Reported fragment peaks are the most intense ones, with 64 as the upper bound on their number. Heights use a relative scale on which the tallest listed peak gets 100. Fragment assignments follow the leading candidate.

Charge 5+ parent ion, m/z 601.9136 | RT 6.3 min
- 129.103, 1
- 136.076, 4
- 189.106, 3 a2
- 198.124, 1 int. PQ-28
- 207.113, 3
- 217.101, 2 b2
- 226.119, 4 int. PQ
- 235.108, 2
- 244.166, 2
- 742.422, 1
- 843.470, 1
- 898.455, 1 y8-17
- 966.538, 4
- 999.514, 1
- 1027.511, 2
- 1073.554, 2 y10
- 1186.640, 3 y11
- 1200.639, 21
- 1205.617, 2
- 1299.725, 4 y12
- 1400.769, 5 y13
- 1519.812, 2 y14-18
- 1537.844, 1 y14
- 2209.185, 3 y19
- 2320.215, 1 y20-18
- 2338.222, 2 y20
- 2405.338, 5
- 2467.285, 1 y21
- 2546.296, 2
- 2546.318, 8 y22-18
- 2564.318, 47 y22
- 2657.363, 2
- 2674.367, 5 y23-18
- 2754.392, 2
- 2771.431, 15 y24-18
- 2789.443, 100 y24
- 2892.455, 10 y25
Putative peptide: ICPQPEEHRIQHHTLLASPVRAEMGR - high
Mods: none; Formula: C128H209N43O37S2; Intensity explained: 80%; Cleavages seen: 11 of 25; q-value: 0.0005; Source protein: Alpha-2-macroglobulin (A2M, Q7SIH1); Residues: 690-715; Order taken from the database: P3-Q4, H8-H12, A17-R26

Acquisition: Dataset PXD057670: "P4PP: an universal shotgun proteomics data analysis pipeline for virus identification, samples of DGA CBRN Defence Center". The sample: strain: Vero; material: cell culture supernatant; extract: SP3 bead-based trypsin digest. Digestion was done with trypsin. The mass spectrometer used for acquisition was Q Exactive.